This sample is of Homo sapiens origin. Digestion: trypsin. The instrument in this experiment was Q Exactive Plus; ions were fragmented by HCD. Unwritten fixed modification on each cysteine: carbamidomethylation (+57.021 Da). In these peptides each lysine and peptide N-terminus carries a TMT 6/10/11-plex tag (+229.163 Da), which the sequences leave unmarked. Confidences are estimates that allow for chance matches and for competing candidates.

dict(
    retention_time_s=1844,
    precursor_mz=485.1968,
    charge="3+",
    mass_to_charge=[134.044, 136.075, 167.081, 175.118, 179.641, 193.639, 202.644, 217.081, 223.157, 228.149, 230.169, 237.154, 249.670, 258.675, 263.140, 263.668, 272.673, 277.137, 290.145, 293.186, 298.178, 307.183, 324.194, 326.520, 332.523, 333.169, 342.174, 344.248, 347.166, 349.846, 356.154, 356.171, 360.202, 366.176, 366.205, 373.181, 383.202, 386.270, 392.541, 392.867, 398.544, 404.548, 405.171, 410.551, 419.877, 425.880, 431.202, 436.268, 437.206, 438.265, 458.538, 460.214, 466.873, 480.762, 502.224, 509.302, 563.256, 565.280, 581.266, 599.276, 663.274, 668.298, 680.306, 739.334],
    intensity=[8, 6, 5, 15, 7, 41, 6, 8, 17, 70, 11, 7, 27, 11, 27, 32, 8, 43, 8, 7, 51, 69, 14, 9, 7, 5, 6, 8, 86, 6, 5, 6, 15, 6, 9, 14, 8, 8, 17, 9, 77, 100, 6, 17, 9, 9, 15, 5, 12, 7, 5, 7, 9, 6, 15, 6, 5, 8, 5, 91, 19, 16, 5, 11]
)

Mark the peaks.
134.044 → y1
193.639 → b1++
217.081 → y2-CH4SO
228.149 → b2-H3PO4++
230.169 → tag ion
263.668 → b3-H3PO4++
277.137 → b2++
347.166 → b4-H3PO4++
373.181 → y3-CH4SO
383.202 → internal PER
386.270 → b1
460.214 → b6-H3PO4++
502.224 → y4-CH4SO
599.276 → y5-CH4SO
663.274 → y5

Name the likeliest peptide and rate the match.
RS[+79.9663]AS[+79.9663]PERM[+15.9949]D - firm

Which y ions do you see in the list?
y1 and y5.

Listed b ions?
b1 and b2.

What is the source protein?
Serine/arginine-rich splicing factor 7 (SRSF7, Q16629), residues 230 to 238.